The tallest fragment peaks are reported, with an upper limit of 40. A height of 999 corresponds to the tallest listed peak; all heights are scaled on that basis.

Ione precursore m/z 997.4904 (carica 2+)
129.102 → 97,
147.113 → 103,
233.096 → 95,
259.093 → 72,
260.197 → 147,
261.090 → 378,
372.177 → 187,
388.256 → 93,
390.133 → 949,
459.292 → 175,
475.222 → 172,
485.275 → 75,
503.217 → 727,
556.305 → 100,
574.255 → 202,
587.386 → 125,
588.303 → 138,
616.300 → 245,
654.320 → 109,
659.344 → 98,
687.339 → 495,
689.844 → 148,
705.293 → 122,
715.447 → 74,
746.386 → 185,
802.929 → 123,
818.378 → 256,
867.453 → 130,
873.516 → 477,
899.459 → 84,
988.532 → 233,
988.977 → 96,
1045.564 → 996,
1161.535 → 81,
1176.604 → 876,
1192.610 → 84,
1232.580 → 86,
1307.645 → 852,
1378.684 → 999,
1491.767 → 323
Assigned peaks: y1-18 129.102; y1 147.113; a2 233.096; int(EE) 259.093; y2 260.197; b2 261.090; int(EEL) 372.177; y3 388.256; b3 390.133; y4 459.292; a4 475.222; b4 503.217; y5 587.386; a5 588.303; b5 616.300; y12^2 654.320; a6 659.344; b6 687.339; y13^2 689.844; y6 715.447; y14^2 746.386; y15^2 802.929; b7 818.378; y16^2 867.453; y8 873.516; prec-17^2 988.977; y10 1045.564; y11 1176.604; y12 1307.645; y13 1378.684; y14 1491.767
Sequence: MEELLAMMGDGTQKAQLK
Reliability: near certain, 99%
Not ruled out: none close
Mass error: -1.0 ppm; Matched intensity: 90%; Bonds covered: 14 of 17; Species: Akkermansia muciniphila; Neutral mass: 1992.966 Da; Residues the ladder does not order: M1-E2, G9-D10, G11-T12

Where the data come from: The sample comes from Akkermansia muciniphila ATCC BAA-835. Experimental condition: strain: MucT (ATCC BAA-835); material: cells; medium: basal medium; treatment: vehicle control; time: 21 h. The proteins had been digested by trypsin. MS instrument: Orbitrap Exploris 480 | fragmentation: HCD.